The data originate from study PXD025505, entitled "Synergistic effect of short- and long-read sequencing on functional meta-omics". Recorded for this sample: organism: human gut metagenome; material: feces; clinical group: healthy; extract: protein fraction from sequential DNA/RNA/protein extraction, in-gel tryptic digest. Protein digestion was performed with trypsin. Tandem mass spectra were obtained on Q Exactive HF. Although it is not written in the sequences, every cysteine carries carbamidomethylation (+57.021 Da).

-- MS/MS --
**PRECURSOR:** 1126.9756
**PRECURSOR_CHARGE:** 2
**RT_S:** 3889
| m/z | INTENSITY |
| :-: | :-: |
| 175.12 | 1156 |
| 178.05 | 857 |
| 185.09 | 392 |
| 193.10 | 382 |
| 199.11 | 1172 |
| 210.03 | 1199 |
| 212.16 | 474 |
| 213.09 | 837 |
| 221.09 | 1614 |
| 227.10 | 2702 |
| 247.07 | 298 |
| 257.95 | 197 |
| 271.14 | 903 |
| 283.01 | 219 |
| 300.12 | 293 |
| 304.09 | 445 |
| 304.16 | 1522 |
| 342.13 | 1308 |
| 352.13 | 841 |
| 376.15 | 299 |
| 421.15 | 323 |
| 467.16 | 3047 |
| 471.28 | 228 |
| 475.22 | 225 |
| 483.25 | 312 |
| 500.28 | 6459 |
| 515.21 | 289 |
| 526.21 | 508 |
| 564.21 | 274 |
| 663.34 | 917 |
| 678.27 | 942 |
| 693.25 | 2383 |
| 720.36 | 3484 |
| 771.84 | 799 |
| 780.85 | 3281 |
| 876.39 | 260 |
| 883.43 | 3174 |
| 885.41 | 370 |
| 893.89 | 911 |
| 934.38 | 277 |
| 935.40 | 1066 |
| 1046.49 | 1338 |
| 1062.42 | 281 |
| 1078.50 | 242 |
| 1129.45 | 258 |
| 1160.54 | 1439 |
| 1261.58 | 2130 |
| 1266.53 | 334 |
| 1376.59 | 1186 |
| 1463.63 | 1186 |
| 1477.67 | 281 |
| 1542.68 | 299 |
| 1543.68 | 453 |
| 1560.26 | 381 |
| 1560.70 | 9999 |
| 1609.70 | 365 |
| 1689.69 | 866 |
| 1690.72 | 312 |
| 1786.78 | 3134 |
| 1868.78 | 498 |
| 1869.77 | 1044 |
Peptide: YGMDPEPSDTNYYGYPVER
Conf.: very high
PTMs: none | Formula: C100H137N23O35S | Precursor error: -0.1 ppm | Intensity explained: 84% | Backbone bonds with an ion: 16 of 18 | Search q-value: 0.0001 | Precursor neutral mass: 2251.937 Da | Residues the ladder does not order: Y1-G2, P16-V17
Assigned peaks: 175.12 y1, 185.09 PS internal, 193.10 a2, 199.11 PE-CO internal, 213.09 DP internal, 221.09 b2, 227.10 PE internal, 247.07 MD internal, 300.12 PSD internal, 304.09 GMD internal, 304.16 y2, 342.13 DPE internal, 352.13 b3, 467.16 b4, 483.25 y4-NH3, 500.28 y4, 515.21 PSDTN internal, 526.21 PEPSD internal, 564.21 b5, 663.34 y5, 678.27 PSDTNY internal, 693.25 b6, 720.36 y6, 771.84 y13-H2O^2, 780.85 y13^2, 883.43 y7, 893.89 y15^2, 1046.49 y8, 1160.54 y9, 1261.58 y10, 1376.59 y11, 1463.63 y12, 1542.68 y13-H2O, 1543.68 y13-NH3, 1560.70 y13, 1786.78 y15